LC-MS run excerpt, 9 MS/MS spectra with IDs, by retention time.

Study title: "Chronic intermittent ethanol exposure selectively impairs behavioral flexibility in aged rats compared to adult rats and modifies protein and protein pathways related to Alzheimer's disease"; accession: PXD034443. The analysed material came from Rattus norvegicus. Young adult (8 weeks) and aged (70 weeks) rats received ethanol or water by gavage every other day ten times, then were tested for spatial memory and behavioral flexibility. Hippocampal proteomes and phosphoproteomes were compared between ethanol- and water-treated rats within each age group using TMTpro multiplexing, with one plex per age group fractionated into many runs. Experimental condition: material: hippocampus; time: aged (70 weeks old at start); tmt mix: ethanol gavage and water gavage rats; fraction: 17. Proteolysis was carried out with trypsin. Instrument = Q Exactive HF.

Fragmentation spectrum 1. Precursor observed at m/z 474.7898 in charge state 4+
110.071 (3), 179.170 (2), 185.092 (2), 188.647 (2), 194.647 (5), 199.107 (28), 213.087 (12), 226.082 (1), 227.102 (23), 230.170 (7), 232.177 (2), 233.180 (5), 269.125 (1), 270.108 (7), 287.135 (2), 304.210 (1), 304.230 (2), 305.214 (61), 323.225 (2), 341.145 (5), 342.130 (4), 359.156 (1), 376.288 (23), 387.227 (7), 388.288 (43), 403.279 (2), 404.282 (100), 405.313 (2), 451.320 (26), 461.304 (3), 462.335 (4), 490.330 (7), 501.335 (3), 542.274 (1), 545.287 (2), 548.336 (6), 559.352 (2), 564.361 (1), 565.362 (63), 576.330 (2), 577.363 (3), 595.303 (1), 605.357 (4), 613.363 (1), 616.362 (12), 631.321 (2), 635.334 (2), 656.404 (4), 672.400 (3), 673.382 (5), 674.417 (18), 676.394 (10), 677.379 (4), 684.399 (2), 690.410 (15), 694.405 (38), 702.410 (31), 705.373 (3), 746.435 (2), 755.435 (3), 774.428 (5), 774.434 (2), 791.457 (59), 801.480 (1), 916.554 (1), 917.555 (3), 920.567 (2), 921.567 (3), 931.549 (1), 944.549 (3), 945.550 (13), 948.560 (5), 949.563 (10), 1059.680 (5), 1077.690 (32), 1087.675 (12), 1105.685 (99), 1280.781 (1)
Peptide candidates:
  (tmtpro)-VPDGK(tmtpro)PENK(tmtpro) [99%]
Marked peaks: 185.092 int PD-CO, 199.107 int PE-CO, 213.087 int PD, 227.102 int PE, 270.108 int PDG, 305.214 whole tag, 341.145 int PEN, 376.288 a1, 387.227 y4-H2O^2+, 404.282 b1, 451.320 y1, 462.335 int GK(tmtpro)-CO, 490.330 int GK(tmtpro), 501.335 b2, 548.336 y2-NH3, 565.362 y2, 605.357 int DGK(tmtpro), 616.362 b3, 673.382 b4, 676.394 y3-H2O, 677.379 y3-NH3, 694.405 y3, 702.410 int PDGK(tmtpro), 774.434 y4-NH3, 791.457 y4, 1077.690 a5, 1087.675 b5-H2O, 1105.685 b5, 1280.781 y6

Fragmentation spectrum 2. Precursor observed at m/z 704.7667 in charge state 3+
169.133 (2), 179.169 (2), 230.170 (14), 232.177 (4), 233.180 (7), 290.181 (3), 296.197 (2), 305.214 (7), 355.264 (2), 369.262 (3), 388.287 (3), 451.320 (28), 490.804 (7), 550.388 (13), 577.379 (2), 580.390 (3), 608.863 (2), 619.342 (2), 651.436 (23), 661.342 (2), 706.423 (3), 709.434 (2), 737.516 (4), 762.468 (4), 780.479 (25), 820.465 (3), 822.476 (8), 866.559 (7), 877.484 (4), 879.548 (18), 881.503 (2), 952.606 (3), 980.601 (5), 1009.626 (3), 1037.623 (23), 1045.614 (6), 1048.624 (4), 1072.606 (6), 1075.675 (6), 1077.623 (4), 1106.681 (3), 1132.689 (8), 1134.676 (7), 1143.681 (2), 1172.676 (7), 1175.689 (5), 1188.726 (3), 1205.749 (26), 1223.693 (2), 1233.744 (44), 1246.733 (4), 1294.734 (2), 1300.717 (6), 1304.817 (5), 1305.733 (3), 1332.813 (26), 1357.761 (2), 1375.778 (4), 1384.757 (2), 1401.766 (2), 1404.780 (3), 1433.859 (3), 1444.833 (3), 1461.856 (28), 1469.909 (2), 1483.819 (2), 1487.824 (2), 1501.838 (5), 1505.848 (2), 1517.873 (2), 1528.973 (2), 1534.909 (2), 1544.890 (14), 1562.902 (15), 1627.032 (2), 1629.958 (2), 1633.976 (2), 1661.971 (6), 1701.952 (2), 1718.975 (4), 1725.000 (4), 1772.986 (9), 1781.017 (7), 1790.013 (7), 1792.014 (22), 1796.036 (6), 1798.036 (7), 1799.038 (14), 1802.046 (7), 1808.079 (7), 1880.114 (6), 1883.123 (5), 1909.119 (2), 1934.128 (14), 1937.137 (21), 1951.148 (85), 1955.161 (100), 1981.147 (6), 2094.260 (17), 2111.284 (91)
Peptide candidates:
  (tmtpro)-K(tmtpro)ENGPVVETVK(tmtpro) [99%]
Marked peaks: 296.197 int PVV, 305.214 whole tag, 369.262 b1^2+, 451.320 y1, 490.804 b3^2+, 550.388 y2, 608.863 b6-NH3^2+, 651.436 y3, 737.516 b1, 762.468 y4-H2O, 780.479 y4, 822.476 b10-H2O^2+, 866.559 b2, 879.548 y5, 952.606 a3, 980.601 b3, 1009.626 a4, 1037.623 b4, 1075.675 y7, 1106.681 a5, 1132.689 y8, 1134.676 b5, 1205.749 a6, 1233.744 b6, 1246.733 y9, 1304.817 a7, 1332.813 b7, 1357.761 y10-H2O, 1375.778 y10, 1433.859 a8, 1444.833 b8-NH3, 1461.856 b8, 1534.909 a9, 1544.890 b9-H2O, 1562.902 b9, 1633.976 a10, 1661.971 b10

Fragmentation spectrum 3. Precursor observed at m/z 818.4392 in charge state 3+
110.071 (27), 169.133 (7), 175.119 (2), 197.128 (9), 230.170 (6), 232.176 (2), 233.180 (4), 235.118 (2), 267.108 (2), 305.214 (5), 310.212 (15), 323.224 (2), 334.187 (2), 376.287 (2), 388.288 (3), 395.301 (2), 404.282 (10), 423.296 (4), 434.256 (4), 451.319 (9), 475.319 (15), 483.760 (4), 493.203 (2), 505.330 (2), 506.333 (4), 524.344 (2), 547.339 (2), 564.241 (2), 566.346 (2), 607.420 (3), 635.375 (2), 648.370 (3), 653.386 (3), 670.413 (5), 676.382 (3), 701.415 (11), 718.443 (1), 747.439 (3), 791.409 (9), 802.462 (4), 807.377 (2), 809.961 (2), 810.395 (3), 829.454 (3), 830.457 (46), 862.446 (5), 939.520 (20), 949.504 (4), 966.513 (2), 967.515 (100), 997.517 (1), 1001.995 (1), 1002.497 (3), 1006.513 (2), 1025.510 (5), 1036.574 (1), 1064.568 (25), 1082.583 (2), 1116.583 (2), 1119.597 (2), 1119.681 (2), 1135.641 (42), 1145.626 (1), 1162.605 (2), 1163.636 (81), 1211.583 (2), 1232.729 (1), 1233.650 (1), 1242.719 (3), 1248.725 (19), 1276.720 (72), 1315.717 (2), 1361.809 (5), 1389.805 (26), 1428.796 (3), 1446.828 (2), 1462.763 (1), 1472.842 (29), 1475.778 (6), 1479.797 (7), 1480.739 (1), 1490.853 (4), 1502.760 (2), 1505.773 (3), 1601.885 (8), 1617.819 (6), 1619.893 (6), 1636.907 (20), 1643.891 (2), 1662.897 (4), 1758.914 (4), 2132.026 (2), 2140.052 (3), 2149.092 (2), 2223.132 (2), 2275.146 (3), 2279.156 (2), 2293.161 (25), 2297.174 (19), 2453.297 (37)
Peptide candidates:
  (tmtpro)-ELEDAYWK(tmtpro)DEDK(tmtpro) [90%]
Marked peaks: 305.214 whole tag, 434.256 b1, 451.319 y1, 547.339 b2, 566.346 y2, 676.382 b3, 791.409 b4, 862.446 b5, 997.517 a6, 1001.995 b11^2+, 1002.497 b11^2+ isotope, 1025.510 b6, 1211.583 b7, 1242.719 y5, 1428.796 y6, 1643.891 b8, 1662.897 y8, 1758.914 b9, 2453.297 precursor

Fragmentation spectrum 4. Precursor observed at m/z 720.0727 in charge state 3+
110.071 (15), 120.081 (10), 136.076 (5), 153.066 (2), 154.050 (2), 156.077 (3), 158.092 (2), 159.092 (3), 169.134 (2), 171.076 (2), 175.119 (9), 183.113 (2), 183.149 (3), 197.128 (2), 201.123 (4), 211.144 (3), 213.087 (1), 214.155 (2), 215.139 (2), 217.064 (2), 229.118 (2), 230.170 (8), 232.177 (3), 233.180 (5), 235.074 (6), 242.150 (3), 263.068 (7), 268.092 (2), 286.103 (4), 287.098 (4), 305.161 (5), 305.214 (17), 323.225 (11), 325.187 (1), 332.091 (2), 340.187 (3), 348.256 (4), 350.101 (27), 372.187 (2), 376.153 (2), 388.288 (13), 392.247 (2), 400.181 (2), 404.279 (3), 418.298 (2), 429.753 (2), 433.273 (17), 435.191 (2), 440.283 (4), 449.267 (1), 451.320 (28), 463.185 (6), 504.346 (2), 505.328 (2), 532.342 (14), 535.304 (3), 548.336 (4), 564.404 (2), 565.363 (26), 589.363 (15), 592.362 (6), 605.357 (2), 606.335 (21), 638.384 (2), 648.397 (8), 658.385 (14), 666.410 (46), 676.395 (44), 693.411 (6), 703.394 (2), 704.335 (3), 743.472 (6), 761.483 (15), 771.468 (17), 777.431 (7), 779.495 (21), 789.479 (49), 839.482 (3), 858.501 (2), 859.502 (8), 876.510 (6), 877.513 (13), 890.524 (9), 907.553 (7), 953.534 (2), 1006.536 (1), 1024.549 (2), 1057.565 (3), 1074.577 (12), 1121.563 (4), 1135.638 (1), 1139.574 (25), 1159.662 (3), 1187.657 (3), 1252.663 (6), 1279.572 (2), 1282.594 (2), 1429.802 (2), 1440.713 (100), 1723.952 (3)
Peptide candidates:
  (tmtpro)-QVGSISM(ox)DLQLTNK(tmtpro) [99%]
Marked peaks: 183.113 int SI-H2O, 197.128 int LT-H2O, 201.123 int SI, 214.155 int LQ-CO, 215.139 int LT, 217.064 int SM(ox)-H2O, 229.118 int DL, 235.074 int SM(ox), 242.150 int LQ, 263.068 int M(ox)D, 305.214 whole tag, 332.091 int SM(ox)D-H2O, 350.101 int SM(ox)D, 376.153 int M(ox)DL, 433.273 b1, 435.191 int SISM(ox), 451.320 y1, 463.185 int ISM(ox)D, 504.346 a2, 532.342 b2, 548.336 y2-NH3, 565.363 y2, 589.363 b3, 648.397 y3-H2O, 658.385 b4-H2O, 666.410 y3, 676.395 b4, 761.483 y4-H2O, 771.468 b5-H2O, 779.495 y4, 789.479 b5, 858.501 b6-H2O, 876.510 b6, 890.524 y5-NH3, 907.553 y5, 1074.577 b8-CH4SO, 1187.657 b9-CH4SO

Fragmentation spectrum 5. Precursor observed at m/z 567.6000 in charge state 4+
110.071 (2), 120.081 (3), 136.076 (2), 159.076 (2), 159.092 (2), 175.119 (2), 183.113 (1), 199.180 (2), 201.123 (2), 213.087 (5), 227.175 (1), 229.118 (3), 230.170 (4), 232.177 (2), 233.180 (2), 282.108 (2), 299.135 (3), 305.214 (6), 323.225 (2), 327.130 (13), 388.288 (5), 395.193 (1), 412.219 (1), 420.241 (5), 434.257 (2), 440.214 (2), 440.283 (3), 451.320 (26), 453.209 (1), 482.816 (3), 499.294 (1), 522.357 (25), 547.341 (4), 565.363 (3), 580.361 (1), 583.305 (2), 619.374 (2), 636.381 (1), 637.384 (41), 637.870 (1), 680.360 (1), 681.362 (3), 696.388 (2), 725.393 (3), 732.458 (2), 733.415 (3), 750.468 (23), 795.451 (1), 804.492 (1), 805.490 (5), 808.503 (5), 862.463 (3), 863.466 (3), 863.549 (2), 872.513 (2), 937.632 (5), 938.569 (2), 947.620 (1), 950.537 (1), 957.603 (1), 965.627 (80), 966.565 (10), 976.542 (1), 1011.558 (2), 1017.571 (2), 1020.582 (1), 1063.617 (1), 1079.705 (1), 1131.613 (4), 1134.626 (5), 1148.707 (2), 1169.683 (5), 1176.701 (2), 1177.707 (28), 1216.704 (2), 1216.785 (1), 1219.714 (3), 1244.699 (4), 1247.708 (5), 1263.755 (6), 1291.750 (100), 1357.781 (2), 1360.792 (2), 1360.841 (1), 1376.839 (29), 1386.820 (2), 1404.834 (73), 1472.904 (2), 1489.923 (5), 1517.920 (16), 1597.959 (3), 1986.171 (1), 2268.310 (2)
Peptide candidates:
  (tmtpro)-DIK(tmtpro)PDNLLLDAK(tmtpro) [99%]
Marked peaks: 199.180 int LL-CO, 201.123 int LD-CO, 213.087 int PD, 227.175 int LL, 229.118 int LD, 305.214 whole tag, 327.130 int PDN, 420.241 b1, 440.214 int PDNL, 451.320 y1, 522.357 y2, 619.374 y3-H2O, 637.384 y3, 637.870 b6-NH3^2+, 732.458 y4-H2O, 750.468 y4, 863.549 y5, 937.632 a3, 947.620 b3-H2O, 965.627 b3, 1177.707 b5, 1263.755 a6, 1291.750 b6, 1376.839 a7, 1386.820 b7-H2O, 1404.834 b7, 1489.923 a8, 1517.920 b8

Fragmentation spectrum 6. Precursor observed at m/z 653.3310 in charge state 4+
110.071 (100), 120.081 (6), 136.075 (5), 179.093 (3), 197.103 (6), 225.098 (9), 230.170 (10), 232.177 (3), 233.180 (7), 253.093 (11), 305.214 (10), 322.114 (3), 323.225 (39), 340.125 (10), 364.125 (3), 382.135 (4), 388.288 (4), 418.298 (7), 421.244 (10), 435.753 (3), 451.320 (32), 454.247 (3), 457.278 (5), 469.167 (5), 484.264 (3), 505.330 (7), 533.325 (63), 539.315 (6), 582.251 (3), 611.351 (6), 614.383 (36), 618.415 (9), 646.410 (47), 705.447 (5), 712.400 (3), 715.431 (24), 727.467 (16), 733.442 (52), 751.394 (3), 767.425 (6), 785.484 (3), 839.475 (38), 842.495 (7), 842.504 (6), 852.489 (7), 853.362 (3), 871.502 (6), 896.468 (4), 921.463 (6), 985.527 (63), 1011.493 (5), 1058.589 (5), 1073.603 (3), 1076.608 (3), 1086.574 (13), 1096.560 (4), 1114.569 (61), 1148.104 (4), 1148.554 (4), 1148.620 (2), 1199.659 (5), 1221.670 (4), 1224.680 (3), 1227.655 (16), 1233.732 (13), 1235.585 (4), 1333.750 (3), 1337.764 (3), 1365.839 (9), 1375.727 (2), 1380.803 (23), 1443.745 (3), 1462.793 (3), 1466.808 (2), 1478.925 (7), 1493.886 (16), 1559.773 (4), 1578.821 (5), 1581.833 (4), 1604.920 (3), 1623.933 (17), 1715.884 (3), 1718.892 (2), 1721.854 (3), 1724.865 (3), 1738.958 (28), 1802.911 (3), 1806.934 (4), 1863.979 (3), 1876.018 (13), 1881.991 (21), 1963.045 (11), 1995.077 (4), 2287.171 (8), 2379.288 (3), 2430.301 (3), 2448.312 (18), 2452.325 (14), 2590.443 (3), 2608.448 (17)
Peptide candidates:
  (tmtpro)-FSPDSTLLATC(cam)SADQTC(cam)K(tmtpro) [90%]
Marked peaks: 120.081 imm(F), 305.214 whole tag, 451.320 y1, 539.315 b2, 611.351 y2, 712.400 y3, 751.394 b4, 921.463 b6-H2O

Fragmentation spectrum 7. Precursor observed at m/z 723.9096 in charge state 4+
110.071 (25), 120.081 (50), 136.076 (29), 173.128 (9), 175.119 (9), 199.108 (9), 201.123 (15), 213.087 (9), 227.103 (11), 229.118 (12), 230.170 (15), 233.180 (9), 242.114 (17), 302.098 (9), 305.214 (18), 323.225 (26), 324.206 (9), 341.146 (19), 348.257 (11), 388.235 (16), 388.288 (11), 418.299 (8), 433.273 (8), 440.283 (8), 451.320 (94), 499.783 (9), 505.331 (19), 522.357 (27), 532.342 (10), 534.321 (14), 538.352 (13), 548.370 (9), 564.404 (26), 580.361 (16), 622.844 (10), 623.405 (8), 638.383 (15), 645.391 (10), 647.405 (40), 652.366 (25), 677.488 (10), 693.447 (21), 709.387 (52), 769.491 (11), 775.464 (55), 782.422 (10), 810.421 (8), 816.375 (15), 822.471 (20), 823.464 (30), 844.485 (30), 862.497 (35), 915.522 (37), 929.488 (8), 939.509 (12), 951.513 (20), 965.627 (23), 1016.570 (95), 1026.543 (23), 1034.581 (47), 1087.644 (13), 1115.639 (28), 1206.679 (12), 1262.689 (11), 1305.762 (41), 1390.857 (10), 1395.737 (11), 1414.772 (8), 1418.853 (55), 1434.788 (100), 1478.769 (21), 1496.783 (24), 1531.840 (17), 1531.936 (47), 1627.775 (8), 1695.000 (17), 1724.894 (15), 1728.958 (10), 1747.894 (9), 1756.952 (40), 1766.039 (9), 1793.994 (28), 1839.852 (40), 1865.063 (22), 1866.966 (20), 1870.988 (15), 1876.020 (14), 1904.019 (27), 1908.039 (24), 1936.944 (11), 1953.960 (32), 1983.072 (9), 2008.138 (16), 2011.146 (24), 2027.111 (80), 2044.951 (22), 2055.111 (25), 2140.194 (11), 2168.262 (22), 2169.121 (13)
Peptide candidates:
  (tmtpro)-DLK(tmtpro)PENLLYATPFEDSK(tmtpro) [99%]
Marked peaks: 120.081 imm(F), 136.076 imm(Y), 305.214 whole tag, 451.320 y1, 505.331 a2, 538.352 y2, 782.422 y4, 929.488 y5, 965.627 b3, 1026.543 y6, 1305.762 b6, 1390.857 a7, 1418.853 b7, 1531.936 b8, 1695.000 b9, 1766.039 b10

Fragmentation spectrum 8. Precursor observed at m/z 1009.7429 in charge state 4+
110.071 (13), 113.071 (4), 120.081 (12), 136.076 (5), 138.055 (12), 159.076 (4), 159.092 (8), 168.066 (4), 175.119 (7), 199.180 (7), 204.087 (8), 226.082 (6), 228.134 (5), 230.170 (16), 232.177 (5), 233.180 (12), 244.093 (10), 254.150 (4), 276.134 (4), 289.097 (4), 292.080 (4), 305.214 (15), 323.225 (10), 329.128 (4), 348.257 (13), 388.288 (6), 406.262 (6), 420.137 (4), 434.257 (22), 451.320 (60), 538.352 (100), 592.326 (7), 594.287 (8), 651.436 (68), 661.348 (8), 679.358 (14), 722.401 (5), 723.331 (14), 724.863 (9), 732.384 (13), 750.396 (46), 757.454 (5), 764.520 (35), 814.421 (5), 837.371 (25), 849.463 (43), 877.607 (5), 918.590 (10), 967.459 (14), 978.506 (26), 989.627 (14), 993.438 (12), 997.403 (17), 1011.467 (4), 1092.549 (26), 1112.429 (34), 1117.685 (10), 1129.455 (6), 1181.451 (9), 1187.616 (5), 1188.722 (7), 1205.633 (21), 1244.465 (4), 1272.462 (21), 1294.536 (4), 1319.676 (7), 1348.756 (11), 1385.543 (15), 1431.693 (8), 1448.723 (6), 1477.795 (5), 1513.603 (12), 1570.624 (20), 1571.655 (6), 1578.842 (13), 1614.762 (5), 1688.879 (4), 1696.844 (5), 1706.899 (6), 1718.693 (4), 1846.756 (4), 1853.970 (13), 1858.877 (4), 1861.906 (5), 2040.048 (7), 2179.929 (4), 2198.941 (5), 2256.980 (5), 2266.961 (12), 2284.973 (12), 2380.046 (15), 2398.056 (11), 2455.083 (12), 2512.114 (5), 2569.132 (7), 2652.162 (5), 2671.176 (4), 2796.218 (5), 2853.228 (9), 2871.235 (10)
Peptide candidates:
  (tmtpro)-EC(cam)ENC(cam)DC(cam)LQGFQLTHSLGGGTGSGMGTLLISK(tmtpro) [90%]
Marked peaks: 110.071 imm(H), 120.081 imm(F), 159.076 int GT, 226.082 int EN-H2O, 228.134 int LGG, 244.093 int EN, 276.134 int FQ, 305.214 whole tag, 406.262 a1, 434.257 b1, 451.320 y1, 538.352 y2, 594.287 b2, 651.436 y3, 723.331 b3, 764.520 y4, 837.371 b4, 877.607 y5, 997.403 b5, 1112.429 b6, 1244.465 a7, 1272.462 b7, 1385.543 b8, 1513.603 b9, 1570.624 b10, 1571.655 b27-NH3^2+, 2179.929 b15-NH3, 2266.961 b16-NH3, 2380.046 b17-NH3, 2652.162 b21-NH3, 2796.218 b23-NH3, 2853.228 b24-NH3

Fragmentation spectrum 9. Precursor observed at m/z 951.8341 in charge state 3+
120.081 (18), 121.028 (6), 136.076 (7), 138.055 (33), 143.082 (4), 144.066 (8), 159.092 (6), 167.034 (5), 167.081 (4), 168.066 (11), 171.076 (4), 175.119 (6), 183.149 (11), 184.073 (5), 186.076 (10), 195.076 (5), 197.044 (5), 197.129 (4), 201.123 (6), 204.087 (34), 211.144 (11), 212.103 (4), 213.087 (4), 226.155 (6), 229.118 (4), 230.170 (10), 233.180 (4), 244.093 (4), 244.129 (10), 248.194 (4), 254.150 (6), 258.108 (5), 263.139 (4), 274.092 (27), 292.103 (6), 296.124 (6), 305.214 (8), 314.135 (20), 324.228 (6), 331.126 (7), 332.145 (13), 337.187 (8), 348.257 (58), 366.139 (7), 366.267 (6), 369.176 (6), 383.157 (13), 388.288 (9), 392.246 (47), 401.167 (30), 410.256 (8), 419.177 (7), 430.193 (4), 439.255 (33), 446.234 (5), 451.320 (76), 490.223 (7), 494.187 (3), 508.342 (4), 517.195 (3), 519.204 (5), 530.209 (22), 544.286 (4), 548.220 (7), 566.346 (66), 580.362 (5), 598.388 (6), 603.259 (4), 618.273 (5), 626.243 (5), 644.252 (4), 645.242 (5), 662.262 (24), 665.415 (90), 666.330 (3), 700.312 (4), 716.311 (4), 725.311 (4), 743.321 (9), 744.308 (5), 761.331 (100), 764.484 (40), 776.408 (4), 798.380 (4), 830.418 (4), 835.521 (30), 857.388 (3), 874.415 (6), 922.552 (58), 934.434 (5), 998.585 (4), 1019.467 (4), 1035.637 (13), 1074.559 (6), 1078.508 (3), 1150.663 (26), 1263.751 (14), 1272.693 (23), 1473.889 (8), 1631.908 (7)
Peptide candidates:
  (ac)-TSTSENVLFGMGNPLLDISAVVDK(tmtpro) [99%]
Marked peaks: 120.081 imm(F), 144.066 b1, 183.149 int PL-CO, 201.123 int IS, 211.144 int PL, 212.103 int NP, 213.087 b2-H2O, 229.118 int LD, 244.093 int EN, 305.214 whole tag, 314.135 b3-H2O, 324.228 int PLL, 331.126 int SEN, 332.145 b3, 401.167 b4-H2O, 419.177 b4, 430.193 int SENV, 439.255 int PLLD, 451.320 y1, 530.209 b5-H2O, 548.220 b5, 566.346 y2, 644.252 b6-H2O, 645.242 b6-NH3, 662.262 b6, 665.415 y3, 743.321 b7-H2O, 744.308 b7-NH3, 761.331 b7, 764.484 y4, 835.521 y5, 857.388 b8-NH3, 874.415 b8, 922.552 y6, 1035.637 y7, 1078.508 b10, 1150.663 y8, 1263.751 y9, 1473.889 y11